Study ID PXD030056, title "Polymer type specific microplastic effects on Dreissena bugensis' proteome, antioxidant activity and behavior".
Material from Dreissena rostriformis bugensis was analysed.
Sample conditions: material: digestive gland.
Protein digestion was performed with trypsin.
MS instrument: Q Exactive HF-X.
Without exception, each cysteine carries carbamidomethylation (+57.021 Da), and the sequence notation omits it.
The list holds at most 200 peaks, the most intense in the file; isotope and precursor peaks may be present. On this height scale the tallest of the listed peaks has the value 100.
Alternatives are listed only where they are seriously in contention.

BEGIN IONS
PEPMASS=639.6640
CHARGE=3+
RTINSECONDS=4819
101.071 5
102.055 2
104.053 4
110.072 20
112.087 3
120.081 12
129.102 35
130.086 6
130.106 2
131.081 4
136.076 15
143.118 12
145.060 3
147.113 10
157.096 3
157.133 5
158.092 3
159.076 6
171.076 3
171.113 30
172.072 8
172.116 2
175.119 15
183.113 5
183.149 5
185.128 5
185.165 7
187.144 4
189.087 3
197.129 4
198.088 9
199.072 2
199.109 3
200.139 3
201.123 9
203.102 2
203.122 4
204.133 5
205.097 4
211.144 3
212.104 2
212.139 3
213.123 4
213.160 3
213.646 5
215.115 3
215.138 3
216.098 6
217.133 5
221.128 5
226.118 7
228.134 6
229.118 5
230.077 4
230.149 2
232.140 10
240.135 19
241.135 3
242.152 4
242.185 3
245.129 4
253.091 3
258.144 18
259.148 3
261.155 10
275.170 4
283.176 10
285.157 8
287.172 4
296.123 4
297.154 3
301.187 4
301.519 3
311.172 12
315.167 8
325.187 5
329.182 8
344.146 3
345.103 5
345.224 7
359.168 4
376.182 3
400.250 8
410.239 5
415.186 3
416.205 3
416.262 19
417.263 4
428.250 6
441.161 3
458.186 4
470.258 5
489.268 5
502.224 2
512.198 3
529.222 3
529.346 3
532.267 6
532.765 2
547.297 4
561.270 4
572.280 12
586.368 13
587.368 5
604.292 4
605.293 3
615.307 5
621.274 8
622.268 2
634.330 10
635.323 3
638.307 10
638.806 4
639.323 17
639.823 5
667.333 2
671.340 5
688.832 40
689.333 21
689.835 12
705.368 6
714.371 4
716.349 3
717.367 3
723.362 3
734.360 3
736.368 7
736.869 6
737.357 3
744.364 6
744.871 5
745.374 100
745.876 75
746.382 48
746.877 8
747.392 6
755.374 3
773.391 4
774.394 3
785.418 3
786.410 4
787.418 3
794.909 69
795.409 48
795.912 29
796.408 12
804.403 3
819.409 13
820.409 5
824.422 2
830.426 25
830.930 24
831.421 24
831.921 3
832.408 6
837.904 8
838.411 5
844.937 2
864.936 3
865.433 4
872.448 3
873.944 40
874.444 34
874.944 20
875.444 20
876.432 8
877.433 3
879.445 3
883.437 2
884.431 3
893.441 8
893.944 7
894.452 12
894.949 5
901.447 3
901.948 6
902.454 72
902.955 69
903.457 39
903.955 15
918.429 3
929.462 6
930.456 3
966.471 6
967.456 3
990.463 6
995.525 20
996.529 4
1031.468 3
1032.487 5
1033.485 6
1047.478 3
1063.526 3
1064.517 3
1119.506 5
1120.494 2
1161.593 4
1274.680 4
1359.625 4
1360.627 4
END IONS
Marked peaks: E immonium at 102.055; R-NH3 immonium at 112.087; internal-SA-CO at 131.081; a2 at 143.118; internal-GS at 145.060; internal-LA-CO at 157.133; y1-NH3 at 158.092; internal-SA at 159.076; b2 at 171.113; b2 iso1 at 172.116; y1 at 175.119; internal-LA at 185.128; internal-VI-CO at 185.165; internal-IT-CO at 187.144; internal-IT-H2O at 197.129; internal-GSA-H2O at 198.088; internal-VI at 213.160; y2-NH3 at 215.115; internal-IT at 215.138; internal-GSA at 216.098; a3 at 230.149; y2 at 232.140; b3-H2O at 240.135; internal-GLA at 242.152; b3 at 258.144; b3 iso1 at 259.148; a4 at 301.187; b4-H2O at 311.172; internal-GSAV at 315.167; b4 at 329.182; y3 at 345.224; b5-H2O at 410.239; y4 at 416.262; y4 iso1 at 417.263; b5 at 428.250; internal-TRED at 502.224; y5 at 529.346; y6 at 586.368; y6 iso1 at 587.368; y12^2+ at 688.832; y12^2+ iso1 at 689.333; y12^2+ iso2 at 689.835; y13-H2O^2+ at 736.368; y13-H2O^2+ iso1 at 736.869; y13^2+ at 745.374; y13^2+ iso1 at 745.876; y13^2+ iso2 at 746.382; y13^2+ iso3 at 746.877; y14^2+ at 794.909; y14^2+ iso1 at 795.409; y14^2+ iso2 at 795.912; y14^2+ iso3 at 796.408; y15^2+ at 830.426; y15^2+ iso1 at 830.930; y16-H2O^2+ at 864.936; y16-NH3^2+ at 865.433; y16^2+ at 873.944; y16^2+ iso1 at 874.444; y16^2+ iso2 at 874.944; y16^2+ iso3 at 875.444; y17-H2O^2+ at 893.441; y17-H2O^2+ iso1 at 893.944; y17-H2O^2+ iso2 at 894.452; y17-H2O^2+ iso3 at 894.949; y17^2+ at 902.454; y17^2+ iso1 at 902.955; y17^2+ iso2 at 903.457; y17^2+ iso3 at 903.955; y9 at 990.463; y10 at 1119.506; y12-NH3 at 1359.625; y12-NH3 iso1 at 1360.627
Putative IDs:
#1 LGSAVITREDECGLALGR [almost certain, 99%]
Mods: only the fixed ones
Molecular formula: C79H137N25O28S
Calculated monoisotopic mass: 1915.9786 Da
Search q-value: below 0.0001
Neutral mass: 1915.970 Da
Order not fixed by the main ion series: T7-R8, D10-C12
Likely interfering peptide: INDDLALKNNSLDLDNK, 3+, precursor 639.00. Ions: y1 at 147.113; b2 at 228.134; y2 at 261.155; y3 at 376.182; b4 at 458.186; y4 at 489.268; y5 at 604.292